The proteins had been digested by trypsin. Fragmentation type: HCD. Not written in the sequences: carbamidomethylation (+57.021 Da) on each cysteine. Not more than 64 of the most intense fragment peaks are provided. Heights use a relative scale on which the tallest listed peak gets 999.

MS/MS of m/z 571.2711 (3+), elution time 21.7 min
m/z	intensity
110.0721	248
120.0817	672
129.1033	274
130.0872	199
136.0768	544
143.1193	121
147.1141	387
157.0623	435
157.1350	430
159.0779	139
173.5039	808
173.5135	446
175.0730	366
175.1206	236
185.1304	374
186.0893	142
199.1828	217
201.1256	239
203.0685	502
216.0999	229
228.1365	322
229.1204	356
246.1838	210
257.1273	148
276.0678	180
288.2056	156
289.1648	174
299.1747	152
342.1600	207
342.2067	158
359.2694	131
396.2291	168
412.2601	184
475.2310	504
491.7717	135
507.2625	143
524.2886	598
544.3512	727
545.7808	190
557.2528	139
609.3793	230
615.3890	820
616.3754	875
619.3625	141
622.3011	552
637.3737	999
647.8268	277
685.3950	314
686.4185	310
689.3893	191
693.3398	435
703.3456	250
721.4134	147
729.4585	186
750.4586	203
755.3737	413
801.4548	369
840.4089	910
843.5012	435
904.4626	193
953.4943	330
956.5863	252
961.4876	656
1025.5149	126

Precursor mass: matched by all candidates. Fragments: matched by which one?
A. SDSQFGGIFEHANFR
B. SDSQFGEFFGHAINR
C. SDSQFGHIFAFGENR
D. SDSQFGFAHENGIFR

The answer is C. The matched b and y ions number 6 for A, 7 for B, 11 for C and 5 for D.

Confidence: very strong
Explained peaks:
175.12  y1
289.16  y2
475.23  y4
622.30  y5
693.34  y6
840.41  y7
953.49  y8
545.78  y9^2
647.83  y11^2
755.37  y13^2
203.07  b2
703.35  y12-NH3^2
175.07  a2
342.16  FGH internal
110.07  imm H
120.08  imm F